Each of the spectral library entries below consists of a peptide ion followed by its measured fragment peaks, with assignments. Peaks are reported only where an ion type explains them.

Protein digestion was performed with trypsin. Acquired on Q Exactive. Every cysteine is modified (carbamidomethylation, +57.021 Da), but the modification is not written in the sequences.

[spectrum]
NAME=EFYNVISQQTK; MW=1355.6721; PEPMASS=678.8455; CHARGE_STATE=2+
mass | relative abundance | annotation
120.081 | 22 | F immonium
129.102 | 36 | y1-H2O
130.086 | 10 | y1-NH3
136.076 | 79 | Y immonium
147.113 | 21 | y1
248.161 | 10 | y2
249.124 | 62 | a2
259.108 | 7 | b2-H2O
277.119 | 22 | b2
358.210 | 11 | y3-H2O
359.193 | 13 | y3-NH3
376.220 | 12 | y3
377.182 | 9 | int. YNV
422.172 | 13 | b3-H2O
487.251 | 15 | y4-NH3
504.279 | 7 | y4
536.215 | 9 | b4-H2O
591.310 | 87 | y5
635.283 | 15 | b5-H2O
704.394 | 100 | y6
803.465 | 31 | y7
917.505 | 41 | y8
1080.569 | 24 | y9
ID confidence: 99%

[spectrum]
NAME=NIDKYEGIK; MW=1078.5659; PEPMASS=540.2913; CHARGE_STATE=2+
mass | relative abundance | annotation
129.103 | 86 | y1-H2O
130.087 | 17 | y1-NH3
136.076 | 100 | Y immonium
147.113 | 22 | y1
200.140 | 43 | a2
228.135 | 7 | b2
317.219 | 10 | y3
350.136 | 4 | int. YEG
426.727 | 4 | y7^2
446.262 | 7 | y4
609.324 | 17 | y5
737.422 | 16 | y6
852.448 | 67 | y7
965.529 | 7 | y8
ID confidence: 99%

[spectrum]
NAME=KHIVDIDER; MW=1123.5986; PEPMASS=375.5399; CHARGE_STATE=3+
mass | relative abundance | annotation
84.045 | 5 | E-H2O immonium
84.081 | 33 | K-NH3 immonium
86.097 | 100 | L/I immonium
88.040 | 4 | D immonium
110.072 | 16 | H immonium
158.092 | 6 | y1-NH3
175.119 | 33 | y1
249.135 | 12 | b2-NH3
266.162 | 9 | b2
304.162 | 49 | y2
361.235 | 5 | b3-H2O
362.219 | 6 | b3-NH3
379.246 | 10 | b3
419.189 | 27 | y3
465.246 | 5 | int. HIVD
532.273 | 6 | y4
593.341 | 8 | b5
647.298 | 11 | y5
ID confidence: 99%

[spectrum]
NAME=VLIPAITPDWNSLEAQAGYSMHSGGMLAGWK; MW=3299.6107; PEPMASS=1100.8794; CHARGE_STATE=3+
mass | relative abundance | annotation
282.181 | 38 | int. IPA
314.135 | 4 | int. TPD
326.244 | 3 | b3
383.229 | 24 | int. PAIT
390.214 | 15 | y3
399.166 | 8 | int. PDW
461.252 | 11 | y4
494.336 | 9 | b5
513.211 | 13 | int. PDWN
595.311 | 4 | int. PAITPD
600.241 | 3 | int. PDWNS
819.420 | 15 | y8
906.448 | 35 | y9
1043.511 | 30 | y10
1174.544 | 9 | y11
1191.044 | 3 | y22^2
1261.580 | 24 | y12
1481.668 | 51 | y14
1488.185 | 3 | y28^2
1552.703 | 48 | y15
1663.736 | 10 | y16-NH3
1680.757 | 8 | y16
1751.799 | 40 | y17
1880.835 | 27 | y18
1993.921 | 4 | y19
2080.953 | 11 | y20
2194.971 | 4 | y21
2381.081 | 9 | y22
2575.148 | 22 | y24-H2O
2593.135 | 100 | y24
2694.207 | 28 | y25
ID confidence: 99%